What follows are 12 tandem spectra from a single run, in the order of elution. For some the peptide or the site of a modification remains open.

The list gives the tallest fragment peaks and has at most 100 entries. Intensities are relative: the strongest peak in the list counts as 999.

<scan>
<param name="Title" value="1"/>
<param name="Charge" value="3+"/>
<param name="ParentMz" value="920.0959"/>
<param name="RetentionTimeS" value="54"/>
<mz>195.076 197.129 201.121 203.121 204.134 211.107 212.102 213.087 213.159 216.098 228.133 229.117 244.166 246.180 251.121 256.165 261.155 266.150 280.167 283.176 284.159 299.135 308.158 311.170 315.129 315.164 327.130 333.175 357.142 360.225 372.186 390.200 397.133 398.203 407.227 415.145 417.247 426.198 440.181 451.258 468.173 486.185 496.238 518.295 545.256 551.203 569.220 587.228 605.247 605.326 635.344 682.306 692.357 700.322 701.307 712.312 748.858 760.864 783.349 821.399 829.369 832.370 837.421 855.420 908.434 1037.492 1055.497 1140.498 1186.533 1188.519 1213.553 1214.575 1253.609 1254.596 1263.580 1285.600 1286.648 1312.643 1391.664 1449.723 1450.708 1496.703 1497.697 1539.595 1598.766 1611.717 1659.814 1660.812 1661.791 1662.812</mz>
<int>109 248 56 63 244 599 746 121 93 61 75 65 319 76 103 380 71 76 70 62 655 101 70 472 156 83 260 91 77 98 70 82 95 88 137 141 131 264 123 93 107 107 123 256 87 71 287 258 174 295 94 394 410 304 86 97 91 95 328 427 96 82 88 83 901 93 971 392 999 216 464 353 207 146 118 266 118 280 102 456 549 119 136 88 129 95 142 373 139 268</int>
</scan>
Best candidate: ETDSATINTTIDPNVMFSESSTGNVK
ID confidence: almost certain
Cleavages seen: 16 of 25
Marked peaks: {"b2-H2O": 213.09, "y2": 246.18, "int PNV": 311.17, "int DPN": 327.13, "y3": 360.23, "int TGNV": 372.19, "b4-H2O": 415.15, "y4": 417.25, "int DPNV": 426.20, "b5-H2O": 486.19, "y5": 518.30, "b6-H2O": 587.23, "b6": 605.25, "y6": 605.33, "y7": 692.36, "y13(2+)": 700.32, "y14(2+)": 748.86, "y8": 821.40, "b8": 832.37, "y9": 908.43, "y10-H2O": 1037.49, "y10": 1055.50, "y11": 1186.53, "y12": 1285.60, "y14": 1496.70, "y14 isotope": 1497.70, "y15": 1611.72}

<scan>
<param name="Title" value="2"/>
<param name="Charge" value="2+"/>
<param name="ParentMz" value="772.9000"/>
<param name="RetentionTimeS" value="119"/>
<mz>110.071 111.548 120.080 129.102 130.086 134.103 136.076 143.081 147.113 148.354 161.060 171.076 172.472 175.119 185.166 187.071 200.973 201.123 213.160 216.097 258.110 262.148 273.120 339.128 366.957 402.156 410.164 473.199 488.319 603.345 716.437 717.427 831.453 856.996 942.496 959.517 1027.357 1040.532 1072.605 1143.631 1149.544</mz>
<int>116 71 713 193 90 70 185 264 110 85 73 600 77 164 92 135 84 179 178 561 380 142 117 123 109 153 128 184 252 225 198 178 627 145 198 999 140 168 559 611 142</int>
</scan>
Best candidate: (cam)-GTGEAIQDLDLLSR
ID confidence: more likely than not
Marked peaks: {"y1": 175.12, "int GE": 187.07, "int LS": 201.12, "b2": 216.10, "int GEA": 258.11, "y2": 262.15, "b3": 273.12, "b4": 402.16, "b5": 473.20, "y4": 488.32, "y5": 603.35, "y6": 716.44, "y7": 831.45, "y8-NH3": 942.50, "y8": 959.52, "y9": 1072.61, "y10": 1143.63}

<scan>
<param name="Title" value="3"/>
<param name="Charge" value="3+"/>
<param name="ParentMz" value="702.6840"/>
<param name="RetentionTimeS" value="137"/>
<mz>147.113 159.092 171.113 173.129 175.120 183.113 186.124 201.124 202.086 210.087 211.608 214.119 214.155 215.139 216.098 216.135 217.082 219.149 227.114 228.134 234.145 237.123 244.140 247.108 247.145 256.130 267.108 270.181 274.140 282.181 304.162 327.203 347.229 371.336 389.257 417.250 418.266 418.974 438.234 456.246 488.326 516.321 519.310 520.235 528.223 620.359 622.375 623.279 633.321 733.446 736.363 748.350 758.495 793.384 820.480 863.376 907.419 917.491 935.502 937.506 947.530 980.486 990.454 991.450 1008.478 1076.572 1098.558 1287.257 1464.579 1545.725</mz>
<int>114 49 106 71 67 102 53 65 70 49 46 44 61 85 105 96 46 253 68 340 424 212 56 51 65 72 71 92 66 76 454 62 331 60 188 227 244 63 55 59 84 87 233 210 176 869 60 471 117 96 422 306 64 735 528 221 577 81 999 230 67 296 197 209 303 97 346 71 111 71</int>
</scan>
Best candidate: SRYSELGNTYN(deam)SITTALSK
ID confidence: almost certain
Cleavages seen: 15 of 18
Marked peaks: {"y1": 147.11, "int LG": 171.11, "y4-NH3(2+)": 201.12, "int IT": 215.14, "int NT": 216.10, "y2-H2O": 216.14, "int SE": 217.08, "b2-NH3": 227.11, "y2": 234.15, "b2": 244.14, "int TTA-H2O": 256.13, "int TTA": 274.14, "y3": 347.23, "y4": 418.27, "y5": 519.31, "y6": 620.36, "b5": 623.28, "y7": 733.45, "b6": 736.36, "b7": 793.38, "y8": 820.48, "b8": 907.42, "y9-H2O": 917.49, "y9": 935.50, "a9": 980.49, "b9-H2O": 990.45, "b9-NH3": 991.45, "b9": 1008.48, "y10": 1098.56}

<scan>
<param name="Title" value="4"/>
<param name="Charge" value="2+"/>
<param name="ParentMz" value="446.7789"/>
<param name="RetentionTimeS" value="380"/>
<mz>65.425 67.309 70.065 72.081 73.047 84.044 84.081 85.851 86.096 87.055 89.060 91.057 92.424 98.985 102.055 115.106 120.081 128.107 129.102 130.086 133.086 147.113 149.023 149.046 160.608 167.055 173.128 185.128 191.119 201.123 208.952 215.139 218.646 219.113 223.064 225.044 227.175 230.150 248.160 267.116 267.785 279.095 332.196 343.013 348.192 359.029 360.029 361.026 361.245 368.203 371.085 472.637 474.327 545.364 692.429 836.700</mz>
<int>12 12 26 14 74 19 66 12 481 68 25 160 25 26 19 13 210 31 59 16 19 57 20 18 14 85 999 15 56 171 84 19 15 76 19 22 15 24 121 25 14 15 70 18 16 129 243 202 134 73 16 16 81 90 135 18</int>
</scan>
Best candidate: SLFAILTK
ID confidence: almost certain
Cleavages seen: 6 of 7 | From protein: Superoxide dismutase [Fe] (sodB, Q9ZKE6) | Taxon: Helicobacter pylori
Marked peaks: {"immonium K-NH3": 84.08, "immonium L/I": 86.10, "immonium F": 120.08, "y1-H2O": 129.10, "y1-NH3": 130.09, "y1": 147.11, "a2": 173.13, "int AI": 185.13, "int FA-CO": 191.12, "b2": 201.12, "int LT": 215.14, "int FA": 219.11, "int IL": 227.18, "y2-H2O": 230.15, "y2": 248.16, "int LFA": 332.20, "b3": 348.19, "y3": 361.25, "y4": 474.33, "y5": 545.36, "y6": 692.43}

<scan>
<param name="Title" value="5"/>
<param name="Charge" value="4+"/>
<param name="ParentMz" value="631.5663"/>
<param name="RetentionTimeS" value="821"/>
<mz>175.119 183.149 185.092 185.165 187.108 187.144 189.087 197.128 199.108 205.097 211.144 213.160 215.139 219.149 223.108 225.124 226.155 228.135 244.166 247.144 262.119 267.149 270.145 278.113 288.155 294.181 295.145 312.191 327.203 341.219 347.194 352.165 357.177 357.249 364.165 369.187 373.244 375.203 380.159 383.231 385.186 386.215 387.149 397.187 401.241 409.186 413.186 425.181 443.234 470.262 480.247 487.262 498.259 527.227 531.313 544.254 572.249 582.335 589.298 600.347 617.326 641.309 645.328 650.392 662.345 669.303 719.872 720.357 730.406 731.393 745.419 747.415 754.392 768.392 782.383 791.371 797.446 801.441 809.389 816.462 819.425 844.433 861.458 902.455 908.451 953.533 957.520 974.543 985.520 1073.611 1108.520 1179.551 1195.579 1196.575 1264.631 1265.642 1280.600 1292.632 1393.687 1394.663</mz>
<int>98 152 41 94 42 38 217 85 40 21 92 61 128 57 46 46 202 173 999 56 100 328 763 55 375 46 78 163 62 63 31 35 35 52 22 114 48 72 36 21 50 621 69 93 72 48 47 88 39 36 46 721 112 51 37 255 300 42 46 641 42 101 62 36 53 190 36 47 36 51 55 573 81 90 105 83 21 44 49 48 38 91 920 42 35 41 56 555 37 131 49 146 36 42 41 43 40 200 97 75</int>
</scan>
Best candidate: not identified

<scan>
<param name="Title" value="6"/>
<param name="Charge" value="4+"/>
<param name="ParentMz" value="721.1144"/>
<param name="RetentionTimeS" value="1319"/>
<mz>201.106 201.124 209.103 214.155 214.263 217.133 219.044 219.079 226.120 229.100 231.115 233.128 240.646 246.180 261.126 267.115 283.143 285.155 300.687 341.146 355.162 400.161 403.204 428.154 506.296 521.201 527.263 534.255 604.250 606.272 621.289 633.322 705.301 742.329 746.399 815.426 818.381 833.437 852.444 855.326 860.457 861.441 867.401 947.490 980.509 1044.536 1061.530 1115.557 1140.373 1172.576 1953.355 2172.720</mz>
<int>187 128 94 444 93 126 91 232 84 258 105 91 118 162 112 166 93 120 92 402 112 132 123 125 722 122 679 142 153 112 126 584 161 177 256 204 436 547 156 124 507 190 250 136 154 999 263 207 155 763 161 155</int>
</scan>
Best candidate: KEEFVLSPMVGTFYHAPSPGAEPYVK at M+1
ID confidence: highly likely
Cleavages seen: 9 of 25 | From protein: Biotin carboxyl carrier protein of acetyl-CoA carboxylase (AA973_04810, A0A1A9H927) | Taxon: Helicobacter pylori
Marked peaks: {"int PGA": 226.12, "y2": 246.18, "int PGAE": 355.16, "y4": 506.30, "b4": 534.26, "b5": 633.32, "b6": 746.40, "b7-H2O": 815.43, "b7": 833.44, "y8": 860.46, "y10": 1044.54, "b9": 1061.53}

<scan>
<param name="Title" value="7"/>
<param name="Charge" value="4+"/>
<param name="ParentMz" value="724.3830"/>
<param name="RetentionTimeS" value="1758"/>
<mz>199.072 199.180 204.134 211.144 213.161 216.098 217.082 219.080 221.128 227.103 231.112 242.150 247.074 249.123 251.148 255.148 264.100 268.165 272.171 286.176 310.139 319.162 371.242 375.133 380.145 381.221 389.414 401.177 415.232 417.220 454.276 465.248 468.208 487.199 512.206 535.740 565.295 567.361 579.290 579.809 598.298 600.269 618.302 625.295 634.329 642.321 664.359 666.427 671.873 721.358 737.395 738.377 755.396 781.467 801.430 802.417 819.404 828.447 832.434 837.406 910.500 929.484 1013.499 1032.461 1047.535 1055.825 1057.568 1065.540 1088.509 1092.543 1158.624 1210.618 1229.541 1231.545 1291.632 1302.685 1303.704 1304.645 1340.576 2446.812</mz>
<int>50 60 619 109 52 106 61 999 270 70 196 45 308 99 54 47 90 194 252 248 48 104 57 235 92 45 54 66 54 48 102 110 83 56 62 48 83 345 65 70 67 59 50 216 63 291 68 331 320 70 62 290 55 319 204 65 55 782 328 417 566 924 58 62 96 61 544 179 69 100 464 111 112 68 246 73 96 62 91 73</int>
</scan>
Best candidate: NTNAQLIPPSANGLQAPIYPPTNFTPR at M+2
ID confidence: highly likely
Cleavages seen: 10 of 26
Marked peaks: {"b2-NH3": 199.07, "b2": 216.10, "y2-NH3": 255.15, "y2": 272.17, "b4": 401.18, "y8(2+)": 465.25, "b5-NH3": 512.21, "b6-NH3": 625.30, "y5": 634.33, "b6": 642.32, "b7-H2O": 737.40, "b7-NH3": 738.38, "b7": 755.40, "y7": 832.43, "y8": 929.48, "y9": 1092.54, "y11": 1302.69}

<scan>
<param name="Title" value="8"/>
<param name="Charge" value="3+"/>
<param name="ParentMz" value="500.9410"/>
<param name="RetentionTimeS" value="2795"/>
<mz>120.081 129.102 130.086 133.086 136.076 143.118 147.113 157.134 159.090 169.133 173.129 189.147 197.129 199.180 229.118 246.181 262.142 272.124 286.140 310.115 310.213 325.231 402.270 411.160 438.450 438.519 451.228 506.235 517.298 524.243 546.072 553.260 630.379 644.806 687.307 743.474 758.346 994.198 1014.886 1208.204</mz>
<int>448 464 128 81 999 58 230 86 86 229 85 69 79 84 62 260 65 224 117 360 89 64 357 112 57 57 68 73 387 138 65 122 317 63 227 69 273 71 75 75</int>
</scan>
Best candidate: DH(cam)TLYALIDGVVK
ID confidence: about even
Competing matches: (cam)-DHTLYALIDGVVK (less likely); D(cam)HTLYALIDGVVK (less likely)
Marked peaks for the leading candidate: {"y1-H2O": 129.10, "y1-NH3": 130.09, "immonium Y": 136.08, "y1": 147.11, "y3(2+)": 173.13, "int ID": 229.12, "y2": 246.18, "int DGV": 272.12, "int IDG": 286.14, "b2": 310.12, "y4": 402.27, "b3": 411.16, "b4-H2O": 506.24, "y5": 517.30, "b4": 524.24, "y6": 630.38, "b5": 687.31, "y7": 743.47, "b6": 758.35}

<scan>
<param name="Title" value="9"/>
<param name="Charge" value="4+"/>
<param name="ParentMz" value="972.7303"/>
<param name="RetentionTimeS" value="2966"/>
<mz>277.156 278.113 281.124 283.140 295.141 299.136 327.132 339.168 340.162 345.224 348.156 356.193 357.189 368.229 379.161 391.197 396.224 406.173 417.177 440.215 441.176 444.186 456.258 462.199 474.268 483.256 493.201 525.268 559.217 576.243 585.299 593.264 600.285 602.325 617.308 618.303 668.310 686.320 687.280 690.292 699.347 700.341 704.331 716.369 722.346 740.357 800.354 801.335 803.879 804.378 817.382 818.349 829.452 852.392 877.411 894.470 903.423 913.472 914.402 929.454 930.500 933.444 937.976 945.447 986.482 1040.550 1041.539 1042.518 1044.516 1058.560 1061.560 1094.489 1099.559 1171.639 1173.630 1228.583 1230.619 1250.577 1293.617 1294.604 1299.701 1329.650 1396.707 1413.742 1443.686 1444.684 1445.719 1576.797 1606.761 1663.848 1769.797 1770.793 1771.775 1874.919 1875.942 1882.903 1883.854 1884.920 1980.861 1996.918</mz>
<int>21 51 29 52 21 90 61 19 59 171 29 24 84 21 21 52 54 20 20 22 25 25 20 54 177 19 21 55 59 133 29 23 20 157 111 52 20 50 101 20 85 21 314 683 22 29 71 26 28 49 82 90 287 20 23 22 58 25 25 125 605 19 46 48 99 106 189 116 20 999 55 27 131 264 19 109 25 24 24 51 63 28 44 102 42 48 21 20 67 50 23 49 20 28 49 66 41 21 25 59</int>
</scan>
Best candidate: KNNPYSPQGIETNYYLNQNAYNQIQTINQELGR at M+2
ID confidence: highly likely
Cleavages seen: 24 of 32
Marked peaks: {"int YL": 277.16, "int NY": 278.11, "int PQG": 283.14, "int YY-CO": 299.14, "int YY": 327.13, "b3-NH3": 340.16, "y3": 345.22, "int PYS": 348.16, "int LNQ": 356.19, "b3": 357.19, "int TNY": 379.16, "int YLN": 391.20, "int PQGI": 396.22, "int YNQ": 406.17, "int YYL": 440.22, "int NYY": 441.18, "y4-H2O": 456.26, "int NPYS": 462.20, "y4": 474.27, "int PQGIE": 525.27, "y5-NH3": 585.30, "b5-NH3": 600.29, "y5": 602.33, "b5": 617.31, "b6-H2O": 686.32, "y6-NH3": 699.35, "b6": 704.33, "y6": 716.37, "b13(2+)": 722.35, "b14(2+)": 803.88, "b14(2+) isotope": 804.38, "y7": 829.45, "y8-NH3": 913.47, "b8": 929.45, "y8": 930.50, "b16-NH3(2+)": 933.44, "b9": 986.48, "y9-H2O": 1040.55, "y9-NH3": 1041.54, "y9": 1058.56, "b10": 1099.56, "y10": 1171.64, "b11": 1228.58, "y11": 1299.70, "b12": 1329.65, "y12-NH3": 1396.71, "y12": 1413.74, "b13": 1443.69, "b13 isotope": 1444.68, "y13": 1576.80, "b14": 1606.76, "b15": 1769.80, "b15 isotope": 1770.79, "b16": 1882.90, "b17": 1996.92}

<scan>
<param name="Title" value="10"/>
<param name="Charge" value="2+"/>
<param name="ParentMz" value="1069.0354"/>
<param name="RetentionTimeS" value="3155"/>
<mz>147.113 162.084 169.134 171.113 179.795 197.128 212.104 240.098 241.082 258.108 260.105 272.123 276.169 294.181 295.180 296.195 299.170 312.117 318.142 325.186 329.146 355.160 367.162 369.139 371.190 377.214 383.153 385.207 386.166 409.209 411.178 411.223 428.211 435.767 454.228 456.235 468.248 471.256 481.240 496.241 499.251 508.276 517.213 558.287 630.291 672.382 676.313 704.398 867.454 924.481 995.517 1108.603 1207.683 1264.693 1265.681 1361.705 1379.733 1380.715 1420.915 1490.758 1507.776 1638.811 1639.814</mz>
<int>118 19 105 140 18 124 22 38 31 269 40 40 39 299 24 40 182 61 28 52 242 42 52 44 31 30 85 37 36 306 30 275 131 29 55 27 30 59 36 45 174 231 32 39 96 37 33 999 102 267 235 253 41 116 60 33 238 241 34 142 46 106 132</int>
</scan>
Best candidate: GIQEAMQN(deam)GVLAGYPVVDFK
ID confidence: almost certain
Cleavages seen: 15 of 19 | From protein: Elongation factor G (fusA, P56002) | Taxon: Helicobacter pylori
Marked peaks: {"y1": 147.11, "int PV-CO": 169.13, "b2": 171.11, "int PV": 197.13, "int QE-H2O": 240.10, "int QE": 258.11, "int MQ": 260.11, "int N(deam)GV": 272.12, "y2-H2O": 276.17, "y2": 294.18, "int PVV": 296.20, "b3": 299.17, "int GYP": 318.14, "int QEA": 329.15, "int IQE": 371.19, "int N(deam)GVL": 385.21, "y3": 409.21, "int PVVD": 411.22, "b4": 428.21, "a5": 471.26, "b5-H2O": 481.24, "b5": 499.25, "y4": 508.28, "b6": 630.29, "y6": 704.40, "y7": 867.45, "y8": 924.48, "y9": 995.52, "y10": 1108.60, "y12": 1264.69, "y13-H2O": 1361.71, "y14-NH3": 1490.76, "y14": 1507.78, "y15": 1638.81, "y15 isotope": 1639.81}

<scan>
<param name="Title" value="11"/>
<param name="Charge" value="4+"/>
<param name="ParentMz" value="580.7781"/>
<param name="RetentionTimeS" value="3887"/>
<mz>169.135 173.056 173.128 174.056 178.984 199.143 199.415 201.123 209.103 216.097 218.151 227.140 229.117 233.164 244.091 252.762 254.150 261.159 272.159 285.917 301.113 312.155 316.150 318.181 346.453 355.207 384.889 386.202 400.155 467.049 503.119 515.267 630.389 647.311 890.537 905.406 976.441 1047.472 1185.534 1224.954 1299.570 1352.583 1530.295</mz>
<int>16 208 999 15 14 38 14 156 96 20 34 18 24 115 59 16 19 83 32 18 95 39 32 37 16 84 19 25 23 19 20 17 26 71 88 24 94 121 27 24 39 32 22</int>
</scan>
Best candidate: SLDGAGLFLFDHAAEEYEHAK
ID confidence: highly likely
Cleavages seen: 9 of 20 | From protein: Bacterial non-heme ferritin (ftnA, P52093) | Taxon: Helicobacter pylori
Marked peaks: {"int DG": 173.06, "a2": 173.13, "b2": 201.12, "int HA": 209.10, "y2": 218.15, "int LD": 229.12, "int LF-CO": 233.16, "int DGA": 244.09, "int LF": 261.16, "int DGAG": 301.11, "b3": 316.15, "int GLF": 318.18, "y3": 355.21, "y5": 647.31, "y7": 905.41, "y8": 976.44, "y9": 1047.47, "y11": 1299.57}

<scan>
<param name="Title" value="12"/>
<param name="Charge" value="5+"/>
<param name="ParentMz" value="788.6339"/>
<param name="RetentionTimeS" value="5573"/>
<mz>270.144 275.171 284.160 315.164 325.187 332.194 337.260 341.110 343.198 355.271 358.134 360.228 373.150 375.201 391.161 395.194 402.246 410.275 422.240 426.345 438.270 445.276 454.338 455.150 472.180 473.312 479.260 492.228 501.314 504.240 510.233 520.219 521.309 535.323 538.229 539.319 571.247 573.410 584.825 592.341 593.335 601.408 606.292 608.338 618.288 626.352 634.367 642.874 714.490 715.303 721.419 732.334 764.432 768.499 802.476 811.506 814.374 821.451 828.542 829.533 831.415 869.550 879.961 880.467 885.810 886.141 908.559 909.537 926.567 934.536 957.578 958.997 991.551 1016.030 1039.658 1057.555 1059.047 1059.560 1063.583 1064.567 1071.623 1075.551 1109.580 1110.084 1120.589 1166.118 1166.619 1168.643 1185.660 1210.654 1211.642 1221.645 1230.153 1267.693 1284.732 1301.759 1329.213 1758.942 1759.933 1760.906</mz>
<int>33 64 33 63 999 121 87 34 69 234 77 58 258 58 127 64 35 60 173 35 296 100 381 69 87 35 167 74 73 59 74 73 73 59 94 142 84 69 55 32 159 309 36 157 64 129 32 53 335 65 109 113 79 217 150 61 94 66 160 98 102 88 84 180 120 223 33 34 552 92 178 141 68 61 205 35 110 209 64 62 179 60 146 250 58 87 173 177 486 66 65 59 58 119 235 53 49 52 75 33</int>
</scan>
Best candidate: KLIVFLNENNVPVQLTSISAPEH(cam)KFEGLTQIFQK
ID confidence: about even
Competing matches: KLIVFLNENNVPVQLTSISAPEHK(cam)FEGLTQIFQK (less likely); KLIVFLNENNVPVQLTSISAPE(cam)HKFEGLTQIFQK (less likely)
Marked peaks for the leading candidate: {"y2": 275.17, "int PVQ": 325.19, "y5(2+)": 332.19, "b3-H2O": 337.26, "int QLT": 343.20, "b3": 355.27, "int NEN": 358.13, "int IVF": 360.23, "int FLN": 375.20, "y3": 422.24, "a4": 426.35, "int PVQL": 438.27, "b4": 454.34, "int NENN": 472.18, "int LIVF": 473.31, "y4": 535.32, "int PVQLT": 539.32, "a5": 573.41, "b10-NH3(2+)": 584.83, "b10(2+)": 593.34, "b5": 601.41, "int PVQLTS": 626.35, "b11(2+)": 642.87, "b6": 714.49, "y6": 764.43, "b7-NH3": 811.51, "b7": 828.54, "y14(2+)": 879.96, "y23(3+)": 885.81, "y23(3+) isotope": 886.14, "y8": 934.54, "b8": 957.58, "y16(2+)": 959.00, "y18(2+)": 1059.05, "y9": 1063.58, "b9": 1071.62, "y19(2+)": 1109.58, "y19(2+) isotope": 1110.08, "y20(2+)": 1166.12, "y20(2+) isotope": 1166.62, "b10-NH3": 1168.64, "b10": 1185.66, "y10": 1210.65, "y21-NH3(2+)": 1221.65, "y21(2+)": 1230.15, "b11-NH3": 1267.69, "b11": 1284.73, "y14": 1758.94, "y14 isotope": 1759.93}

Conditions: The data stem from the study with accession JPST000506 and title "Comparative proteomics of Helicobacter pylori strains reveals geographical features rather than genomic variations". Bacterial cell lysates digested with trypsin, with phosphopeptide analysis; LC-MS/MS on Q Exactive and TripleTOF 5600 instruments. Sample details: organism: Helicobacter pylori. For digestion, trypsin was used.